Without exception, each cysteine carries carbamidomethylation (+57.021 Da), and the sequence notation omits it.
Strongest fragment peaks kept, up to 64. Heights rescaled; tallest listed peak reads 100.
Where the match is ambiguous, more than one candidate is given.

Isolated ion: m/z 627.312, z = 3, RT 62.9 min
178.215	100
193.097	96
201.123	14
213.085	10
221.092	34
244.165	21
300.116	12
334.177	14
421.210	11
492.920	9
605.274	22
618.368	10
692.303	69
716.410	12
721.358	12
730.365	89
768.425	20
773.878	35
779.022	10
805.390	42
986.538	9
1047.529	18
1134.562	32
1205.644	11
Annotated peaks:
ion	m/z
y2 +PK	244.165
y5 +SNC	605.274
y6 +S	692.303
y7 +I	805.390
y8 +K(gg)	1047.529
y9 +S	1134.562
y12++ +PDL	730.365
y13++ +S	773.878
b2 +GY	221.092
b3 +L	334.177
b4 +S	421.210
y12-H2O++	721.358
a2	193.097
int. LS	201.123
int. PD	213.085
int. PDLSK(gg)I	768.425
Assignment: GYLSPDLSK(gg)ISSNCPK
Estimated confidence: very high, 99%
Mods: a diglycine remnant of ubiquitin on K9; Formula: C80H130N22O28S; Monoisotopic mass: 1878.9146 Da; Explained intensity: 76%; Bond coverage: 9 of 15; Organism: Homo sapiens; Stretches of unproven order: G1-Y2, P5-L7, S12-C14, P15-K16

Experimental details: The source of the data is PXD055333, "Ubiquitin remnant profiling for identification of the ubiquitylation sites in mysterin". Sample species: Homo sapiens. Experimental condition: strain: HEK293T; material: cells; genotype: mysterin RING finger mutant (H4014N) overexpression; extract: K-ε-GG ubiquitin remnant peptide enrichment. Proteins were proteolysed with trypsin. Spectra were recorded on Orbitrap Fusion Lumos using HCD fragmentation.